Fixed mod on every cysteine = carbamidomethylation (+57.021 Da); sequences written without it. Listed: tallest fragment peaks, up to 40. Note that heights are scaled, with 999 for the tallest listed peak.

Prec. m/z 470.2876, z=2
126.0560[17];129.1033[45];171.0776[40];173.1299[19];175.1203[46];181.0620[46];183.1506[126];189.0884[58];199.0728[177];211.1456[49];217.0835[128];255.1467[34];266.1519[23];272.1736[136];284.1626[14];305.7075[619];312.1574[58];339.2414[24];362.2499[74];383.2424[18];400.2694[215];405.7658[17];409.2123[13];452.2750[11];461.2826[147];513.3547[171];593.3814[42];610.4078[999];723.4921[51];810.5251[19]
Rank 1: ESLPIKPR
Est. probability: 99%
Mods: none
Elemental formula: C42H74N12O12
Theoretical neutral mass: 938.5549 Da
Mass error: +6.1 ppm
Source protein: Collagen alpha-1(IX) chain (COL9A1, P20849)
Organism: Homo sapiens
Precursor neutral mass: 938.561 Da
Order not shown by the fragments: none
Annotated peaks:
y1 175.12
int. LP-CO 183.15
a2 189.09
b2-H2O 199.07
int. LP 211.15
b2 217.08
y2-NH3 255.15
y2 272.17
y5++ 305.71
b3-H2O 312.16
int. PIK 339.24
y6++ 362.25
y3-NH3 383.24
y3 400.27
y7++ 405.77
b4-H2O 409.21
p-H2O++ 461.28
y4 513.35
y5-NH3 593.38
y5 610.41
y6 723.49
y7 810.53

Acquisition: The sample derives from Homo sapiens. The fragments were produced by HCD.